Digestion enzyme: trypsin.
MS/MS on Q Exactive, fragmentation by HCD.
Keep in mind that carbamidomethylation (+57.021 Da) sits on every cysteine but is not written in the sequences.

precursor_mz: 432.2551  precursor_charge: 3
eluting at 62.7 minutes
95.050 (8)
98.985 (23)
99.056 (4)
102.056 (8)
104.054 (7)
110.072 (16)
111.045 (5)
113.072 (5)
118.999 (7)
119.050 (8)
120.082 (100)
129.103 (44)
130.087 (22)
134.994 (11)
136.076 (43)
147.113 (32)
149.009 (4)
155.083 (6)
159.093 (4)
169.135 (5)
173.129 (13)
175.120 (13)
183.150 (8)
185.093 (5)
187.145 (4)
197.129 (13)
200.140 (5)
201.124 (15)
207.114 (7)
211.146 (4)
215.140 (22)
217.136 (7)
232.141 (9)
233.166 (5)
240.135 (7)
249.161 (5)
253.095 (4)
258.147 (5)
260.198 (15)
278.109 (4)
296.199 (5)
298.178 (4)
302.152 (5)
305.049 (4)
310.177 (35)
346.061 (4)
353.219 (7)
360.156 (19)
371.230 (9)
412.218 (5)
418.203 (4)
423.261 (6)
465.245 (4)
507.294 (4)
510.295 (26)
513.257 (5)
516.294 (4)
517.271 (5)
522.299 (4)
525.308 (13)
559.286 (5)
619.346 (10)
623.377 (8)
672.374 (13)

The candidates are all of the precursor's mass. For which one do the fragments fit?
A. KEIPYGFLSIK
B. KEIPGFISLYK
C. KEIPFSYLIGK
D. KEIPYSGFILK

B, namely KEIPGFISLYK.

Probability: 99%
Assignments:
ion	m/z
Imm-E	102.056
Imm-F	120.082
y1-H2O	129.103
y1-NH3	130.087
Imm-Y	136.076
y1	147.113
PG internal	155.083
IS-CO internal	173.129
IP-CO internal	183.150
IS internal	201.124
IP internal	211.146
b2-H2O	240.135
b2	258.147
PGF internal	302.152
y2	310.177
b3-H2O	353.219
b3	371.230
y3	423.261
b5-H2O	507.294
y4	510.295
b5	525.308
y5	623.377
b6	672.374